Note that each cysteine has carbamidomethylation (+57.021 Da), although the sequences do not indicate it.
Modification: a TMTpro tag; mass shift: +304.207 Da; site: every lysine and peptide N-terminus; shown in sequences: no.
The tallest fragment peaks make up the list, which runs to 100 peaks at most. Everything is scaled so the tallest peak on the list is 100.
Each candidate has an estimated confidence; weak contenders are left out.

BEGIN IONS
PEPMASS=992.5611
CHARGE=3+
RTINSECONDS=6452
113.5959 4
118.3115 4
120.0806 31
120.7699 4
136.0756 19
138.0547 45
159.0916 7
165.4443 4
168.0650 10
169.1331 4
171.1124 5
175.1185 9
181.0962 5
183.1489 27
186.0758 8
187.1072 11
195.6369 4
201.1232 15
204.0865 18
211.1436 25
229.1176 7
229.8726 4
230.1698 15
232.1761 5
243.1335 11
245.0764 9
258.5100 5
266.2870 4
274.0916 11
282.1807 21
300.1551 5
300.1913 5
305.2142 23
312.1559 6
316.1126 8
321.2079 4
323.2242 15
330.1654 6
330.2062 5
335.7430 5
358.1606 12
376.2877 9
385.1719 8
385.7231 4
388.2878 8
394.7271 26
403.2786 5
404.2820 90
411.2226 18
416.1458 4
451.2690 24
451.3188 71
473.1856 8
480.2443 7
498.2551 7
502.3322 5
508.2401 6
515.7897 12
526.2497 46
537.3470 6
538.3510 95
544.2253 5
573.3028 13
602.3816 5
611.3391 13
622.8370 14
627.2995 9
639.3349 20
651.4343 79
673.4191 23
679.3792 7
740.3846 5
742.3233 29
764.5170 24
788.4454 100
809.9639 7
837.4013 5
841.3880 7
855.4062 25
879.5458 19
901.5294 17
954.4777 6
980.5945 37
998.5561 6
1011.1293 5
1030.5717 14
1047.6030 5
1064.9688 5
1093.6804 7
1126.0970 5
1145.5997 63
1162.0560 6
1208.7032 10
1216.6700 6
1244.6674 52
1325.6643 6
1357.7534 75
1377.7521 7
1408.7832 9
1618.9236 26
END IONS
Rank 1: VPTADLEDVLPLAEDITN(deam)ILSK
P(correct): 99%
Formula: C121[13C]14H225N25[15N]4O44
Calculated mass: 2974.6611 Da
Bonds covered: 18 of 21
Organism: Homo sapiens
Neutral mass: 2974.661 Da
Residues whose order the peaks leave open: P2-T3, P11-L12, A13-E14
Peak identities: [(788.4454, "b5"), (538.3510, "y2"), (404.2820, "b1"), (651.4343, "y3"), (1357.7534, "b10"), (451.3188, "y1"), (1145.5997, "b8"), (1244.6674, "b9"), (526.2497, "int PLAED"), (980.5945, "y6"), (183.1489, "int LP-CO"), (1618.9236, "y12"), (211.1436, "int LP"), (764.5170, "y4"), (673.4191, "b4"), (305.2142, "cleaved tag"), (282.1807, "int PLA"), (639.3349, "int PLAEDI"), (879.5458, "y5"), (411.2226, "int PLAE"), (901.5294, "b6"), (201.1232, "int LS"), (1030.5717, "b7"), (358.1606, "int DLE"), (243.1335, "int LE"), (1208.7032, "y8"), (627.2995, "int PTADLE"), (1408.7832, "y10"), (245.0764, "int ED"), (376.2877, "a1"), (385.1719, "int PTAD"), (473.1856, "int DLED"), (316.1126, "int AED"), (498.2551, "int PTADL"), (229.1176, "int DL"), (809.9639, "y12++"), (1093.6804, "y7"), (1216.6700, "a9"), (330.1654, "int DIT"), (312.1559, "int DIT-H2O"), (602.3816, "b3"), (300.1551, "int ADL")]

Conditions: The sample was prepared from Homo sapiens. Enzyme used for proteolysis: trypsin. Instrument = Orbitrap Exploris 480; fragmentation = HCD.